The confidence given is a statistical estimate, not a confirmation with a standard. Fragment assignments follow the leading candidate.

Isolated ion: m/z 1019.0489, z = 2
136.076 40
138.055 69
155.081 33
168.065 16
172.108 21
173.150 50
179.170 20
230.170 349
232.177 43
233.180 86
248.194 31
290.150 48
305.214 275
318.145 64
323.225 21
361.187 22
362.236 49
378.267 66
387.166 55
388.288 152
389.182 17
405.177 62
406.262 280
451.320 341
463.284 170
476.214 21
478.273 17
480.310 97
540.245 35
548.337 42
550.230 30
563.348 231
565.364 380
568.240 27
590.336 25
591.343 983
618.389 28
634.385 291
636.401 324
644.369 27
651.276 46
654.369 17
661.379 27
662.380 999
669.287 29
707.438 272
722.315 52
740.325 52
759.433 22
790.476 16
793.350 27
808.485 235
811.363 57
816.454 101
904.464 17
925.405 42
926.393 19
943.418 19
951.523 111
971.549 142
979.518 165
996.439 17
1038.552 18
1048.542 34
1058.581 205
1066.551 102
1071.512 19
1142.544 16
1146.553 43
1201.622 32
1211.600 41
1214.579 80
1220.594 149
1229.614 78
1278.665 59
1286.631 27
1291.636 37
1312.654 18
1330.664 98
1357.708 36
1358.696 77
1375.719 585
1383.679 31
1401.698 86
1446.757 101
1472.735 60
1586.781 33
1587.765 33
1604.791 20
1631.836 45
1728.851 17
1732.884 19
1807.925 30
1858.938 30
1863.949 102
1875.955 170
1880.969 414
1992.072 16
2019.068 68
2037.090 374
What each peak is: 136.08: imm(Y), 155.08: internal-PG, 305.21: whole tag, 318.15: internal-PGY, 378.27: a1, 389.18: internal-APGY, 405.18: internal-PGYS, 406.26: b1, 451.32: y1, 463.28: b2, 548.34: y2-NH3, 563.35: a3, 565.36: y2, 568.24: internal-PGYSY, 591.34: b3, 618.39: y3-H2O, 634.39: a4, 636.40: y3, 644.37: b4-H2O, 662.38: b4, 669.29: internal-PGYSYT, 707.44: y4, 759.43: b5, 790.48: y5-H2O, 808.49: y5, 816.45: b6, 951.52: a7, 971.55: y6, 979.52: b7, 1038.55: a8, 1048.54: b8-H2O, 1058.58: y7, 1066.55: b8, 1201.62: a9, 1211.60: b9-H2O, 1229.61: b9, 1278.67: y9, 1312.65: b10-H2O, 1330.66: b10, 1357.71: y10-H2O, 1358.70: y10-NH3, 1375.72: y10, 1383.68: b11-H2O, 1401.70: b11, 1446.76: y11, 1472.74: b12, 1586.78: b13, 1631.84: y13, 2037.09: parent
Top hit: (tmtpro)-TGQAPGYSYTAANK(tmtpro)
Certainty: 99%
Modifications: a TMTpro tag on the N-terminus and a TMTpro tag on K14; Calculated monoisotopic mass: 2036.0824 Da; Precursor mass error: +0.4 ppm; Cleavages seen: 13 of 13; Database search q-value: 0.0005; Precursor neutral mass: 2036.083 Da; Order not fixed by the main ion series: none

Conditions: The sample is from Homo sapiens. The proteins were cleaved with trypsin. Spectrometer: Q Exactive HF-X. Charge deconvolution was applied to those fragments whose charge was readable.